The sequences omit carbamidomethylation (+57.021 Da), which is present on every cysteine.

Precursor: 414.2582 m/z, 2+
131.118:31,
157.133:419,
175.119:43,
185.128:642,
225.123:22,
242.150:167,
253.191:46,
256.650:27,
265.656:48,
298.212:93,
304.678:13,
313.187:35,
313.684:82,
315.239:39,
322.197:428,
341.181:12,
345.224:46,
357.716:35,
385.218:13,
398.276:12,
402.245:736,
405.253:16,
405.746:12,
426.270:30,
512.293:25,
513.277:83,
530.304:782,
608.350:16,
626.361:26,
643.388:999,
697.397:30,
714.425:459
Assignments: 157.133 a2 | 175.119 y1 | 185.128 b2 | 242.150 internal-LQ | 265.656 y5²⁺ | 298.212 b3 | 313.187 internal-ALQ | 313.684 y6-NH3²⁺ | 322.197 y6²⁺ | 345.224 y3 | 357.716 y7²⁺ | 385.218 y4-NH3 | 398.276 a4 | 402.245 y4 | 405.253 precursor-H2O²⁺ | 405.746 precursor-NH3²⁺ | 426.270 b4 | 513.277 y5-NH3 | 530.304 y5 | 626.361 y6-NH3 | 643.388 y6 | 697.397 y7-NH3 | 714.425 y7
Match: LALQGGIR
Confidence: 99%
Molecular formula: C36H66N12O10; Error: -0.8 ppm; Matched intensity: 96%; Bond coverage: 6 of 7; Residues the ladder does not order: G6-I7

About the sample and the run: Experimental condition: run type: standard. These are HCD spectra. Sample: chemically synthesised peptides.